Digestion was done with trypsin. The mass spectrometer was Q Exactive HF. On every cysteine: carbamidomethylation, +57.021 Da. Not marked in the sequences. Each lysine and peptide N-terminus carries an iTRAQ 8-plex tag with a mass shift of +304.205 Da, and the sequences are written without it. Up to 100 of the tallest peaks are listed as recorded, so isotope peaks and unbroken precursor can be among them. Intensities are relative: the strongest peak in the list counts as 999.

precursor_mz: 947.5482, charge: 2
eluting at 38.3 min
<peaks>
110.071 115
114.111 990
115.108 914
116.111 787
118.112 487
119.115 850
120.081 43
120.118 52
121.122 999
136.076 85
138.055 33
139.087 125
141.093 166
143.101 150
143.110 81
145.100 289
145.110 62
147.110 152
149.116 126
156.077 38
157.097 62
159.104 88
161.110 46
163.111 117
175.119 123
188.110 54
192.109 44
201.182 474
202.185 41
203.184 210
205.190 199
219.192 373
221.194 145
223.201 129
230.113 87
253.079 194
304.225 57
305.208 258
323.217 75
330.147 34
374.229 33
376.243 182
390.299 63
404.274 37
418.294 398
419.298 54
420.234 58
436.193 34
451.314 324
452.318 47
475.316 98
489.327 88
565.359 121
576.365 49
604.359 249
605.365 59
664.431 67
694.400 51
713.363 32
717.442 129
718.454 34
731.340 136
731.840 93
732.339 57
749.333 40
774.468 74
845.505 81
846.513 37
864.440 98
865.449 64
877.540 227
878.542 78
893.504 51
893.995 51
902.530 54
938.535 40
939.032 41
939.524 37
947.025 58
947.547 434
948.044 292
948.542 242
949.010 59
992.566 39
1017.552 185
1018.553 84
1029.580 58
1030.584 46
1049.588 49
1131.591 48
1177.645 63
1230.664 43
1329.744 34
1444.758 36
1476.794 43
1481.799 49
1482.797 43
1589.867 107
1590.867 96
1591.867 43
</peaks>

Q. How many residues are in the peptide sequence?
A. 14 residues.

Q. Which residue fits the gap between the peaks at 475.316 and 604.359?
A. Observed 129.043, residue mass 129.043, matched to glutamate (E).

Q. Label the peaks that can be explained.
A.
- 451.314: y1 +K
- 565.359: y2 +N
- 664.431: y3 +V
- 877.540: y6 +GGV
- 992.566: y7 +N(deam)
- 1049.588: y8 +G
- 1177.645: y10 +GA
- 1476.794: y13 +GEL
- 418.294: b1 +L
- 475.316: b2 +G
- 604.359: b3 +E
- 717.442: b4 +L
- 774.468: b5 +G
- 845.505: b6 +A
- 902.530: b7 +G
- 1017.552: b8 +N(deam)
- 1131.591: b10 +GG
- 1230.664: b11 +V
- 1329.744: b12 +V
- 390.299: a1
- 576.365: a3
- 938.535: parent-H2O(2+)
- 947.547: parent(2+)
- 114.111: tag reporter
- 115.108: tag reporter
- 116.111: tag reporter
- 118.112: tag reporter
- 119.115: tag reporter
- 120.118: tag reporter
- 121.122: tag reporter
- 419.298: b1 M+1
- 452.318: y1 M+1
- 605.365: b3 M+1
- 846.513: b6 M+1
- 878.542: y6 M+1
- 939.032: parent-H2O(2+) M+1
- 948.044: parent(2+) M+1
- 948.542: parent(2+) M+2
- 1018.553: b8 M+1

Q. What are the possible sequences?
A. LGELGAGN(deam)GGVVNK
P(correct): 0.99
Lower-ranked matches: none close

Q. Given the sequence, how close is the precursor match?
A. Taking 947.5463 as the calculated m/z, the error equals +2.0 ppm.